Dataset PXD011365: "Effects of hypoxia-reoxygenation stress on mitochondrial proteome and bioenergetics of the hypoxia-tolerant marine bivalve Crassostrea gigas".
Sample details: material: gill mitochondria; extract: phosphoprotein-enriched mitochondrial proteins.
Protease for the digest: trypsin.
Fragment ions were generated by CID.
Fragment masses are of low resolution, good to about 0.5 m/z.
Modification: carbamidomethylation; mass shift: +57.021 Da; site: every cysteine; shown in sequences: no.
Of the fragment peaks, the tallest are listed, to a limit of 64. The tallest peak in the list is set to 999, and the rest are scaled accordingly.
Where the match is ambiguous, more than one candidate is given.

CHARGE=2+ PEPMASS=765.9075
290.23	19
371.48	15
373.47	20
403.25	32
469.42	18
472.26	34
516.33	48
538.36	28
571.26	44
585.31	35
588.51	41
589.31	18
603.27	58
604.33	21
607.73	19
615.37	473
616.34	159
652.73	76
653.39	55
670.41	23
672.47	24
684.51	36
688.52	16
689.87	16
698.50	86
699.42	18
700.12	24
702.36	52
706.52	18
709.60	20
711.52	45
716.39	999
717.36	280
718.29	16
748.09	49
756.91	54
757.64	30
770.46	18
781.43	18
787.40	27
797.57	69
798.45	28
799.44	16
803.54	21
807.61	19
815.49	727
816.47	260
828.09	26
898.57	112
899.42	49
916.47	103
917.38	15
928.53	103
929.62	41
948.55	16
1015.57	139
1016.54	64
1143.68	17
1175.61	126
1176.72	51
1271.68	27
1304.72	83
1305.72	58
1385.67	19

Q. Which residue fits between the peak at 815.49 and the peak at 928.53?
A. Between the peaks lies a gap of 113.04, matching leucine or isoleucine (L/I), for which the residue mass is 113.08.

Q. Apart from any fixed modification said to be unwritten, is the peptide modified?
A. No, none to report.

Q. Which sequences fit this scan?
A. ILECSLVTPEELK (almost certain, 99%)

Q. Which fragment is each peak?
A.
- 516.33: b4
- 585.31: b5-18
- 588.51: y10^2
- 603.27: b5
- 604.33: b5 isotope
- 615.37: y5
- 616.34: y5 isotope
- 698.50: b6-18 or y6-18
- 709.60: y12^2
- 716.39: y6
- 717.36: y6 isotope
- 756.91: parent-18^2
- 787.40: a7
- 815.49: y7
- 816.47: y7 isotope
- 898.57: b8-18
- 899.42: b8-18 isotope
- 916.47: b8
- 917.38: b8 isotope
- 928.53: y8
- 929.62: y8 isotope
- 1015.57: y9
- 1016.54: y9 isotope
- 1175.61: y10
- 1176.72: y10 isotope
- 1271.68: b11
- 1304.72: y11
- 1305.72: y11 isotope

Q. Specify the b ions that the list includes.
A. b4, b5, b8 and b11.

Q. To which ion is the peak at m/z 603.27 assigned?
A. The ion b5 accounts for m/z 603.27: the first 5 residues (ILECS), charge 1+.

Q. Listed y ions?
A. y5, y6, y7, y8, y9, y10, y11 and y12.

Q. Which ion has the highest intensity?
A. m/z 716.39 = y6; the last 6 residues (TPEELK), charge 1+.